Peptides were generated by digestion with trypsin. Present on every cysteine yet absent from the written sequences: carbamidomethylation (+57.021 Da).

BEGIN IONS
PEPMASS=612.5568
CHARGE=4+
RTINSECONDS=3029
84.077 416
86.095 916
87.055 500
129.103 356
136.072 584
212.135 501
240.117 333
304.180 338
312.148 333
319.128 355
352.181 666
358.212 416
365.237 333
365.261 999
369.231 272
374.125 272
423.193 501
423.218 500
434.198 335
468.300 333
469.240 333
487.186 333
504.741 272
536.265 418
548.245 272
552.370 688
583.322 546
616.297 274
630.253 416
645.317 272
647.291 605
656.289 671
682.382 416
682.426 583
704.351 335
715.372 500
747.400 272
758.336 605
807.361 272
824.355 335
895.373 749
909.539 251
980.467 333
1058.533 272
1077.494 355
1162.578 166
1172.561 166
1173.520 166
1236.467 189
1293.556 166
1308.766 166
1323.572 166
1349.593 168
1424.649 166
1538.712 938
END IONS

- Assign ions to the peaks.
  y4 = 468.300; y5 = 583.322; y6 = 682.382; y8 = 909.539; b5 = 630.253; b6 = 758.336; b7 = 895.373; b8 2+ = 504.741; b9 2+ = 548.245; b11 2+ = 656.289; b12 = 1424.649; b13 = 1538.712; y1-H2O = 129.103; b9-H2O = 1077.494; b11-H2O = 1293.556; b11-H2O 2+ = 647.291; immonium L/I = 86.095; immonium N = 87.055

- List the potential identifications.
  AYEHEQHISESINNIVDHAIK [0.99]

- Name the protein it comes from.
  Bacterial non-heme ferritin (ftnA, P52093, Helicobacter pylori), residues 90 to 110.